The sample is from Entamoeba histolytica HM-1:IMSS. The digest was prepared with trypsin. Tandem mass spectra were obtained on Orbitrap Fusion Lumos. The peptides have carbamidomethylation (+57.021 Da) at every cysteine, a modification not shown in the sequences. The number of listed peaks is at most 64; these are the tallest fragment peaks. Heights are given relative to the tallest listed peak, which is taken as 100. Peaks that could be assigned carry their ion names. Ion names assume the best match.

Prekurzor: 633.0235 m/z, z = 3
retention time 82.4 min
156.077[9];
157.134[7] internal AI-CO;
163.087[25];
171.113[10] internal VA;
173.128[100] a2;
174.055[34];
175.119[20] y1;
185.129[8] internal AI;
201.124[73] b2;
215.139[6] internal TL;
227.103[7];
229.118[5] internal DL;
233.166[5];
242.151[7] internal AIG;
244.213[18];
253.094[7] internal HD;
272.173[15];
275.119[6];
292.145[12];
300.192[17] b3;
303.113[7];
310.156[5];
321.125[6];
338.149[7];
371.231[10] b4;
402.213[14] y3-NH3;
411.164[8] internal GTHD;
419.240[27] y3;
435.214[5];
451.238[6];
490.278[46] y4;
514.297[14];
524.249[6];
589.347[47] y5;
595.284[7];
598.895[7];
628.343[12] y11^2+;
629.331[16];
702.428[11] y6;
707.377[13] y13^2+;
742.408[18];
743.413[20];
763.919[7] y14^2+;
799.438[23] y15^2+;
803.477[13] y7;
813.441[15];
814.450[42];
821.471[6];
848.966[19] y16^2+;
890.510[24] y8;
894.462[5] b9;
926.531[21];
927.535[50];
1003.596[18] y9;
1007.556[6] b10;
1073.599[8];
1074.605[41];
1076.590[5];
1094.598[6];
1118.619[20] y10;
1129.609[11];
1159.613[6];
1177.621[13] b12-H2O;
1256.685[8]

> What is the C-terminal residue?
R = arginine.

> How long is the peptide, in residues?
18 residues.

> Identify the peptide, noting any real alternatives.
SLVAIGTHDLSTLVAPFR
Probability: 99%

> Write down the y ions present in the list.
y1, y3, y4, y5, y6, y7, y8, y9, y10, y11, y13, y14, y15 and y16.

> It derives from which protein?
phenylalanine--tRNA ligase (EHI_002130, C4M828), residues 136 to 153.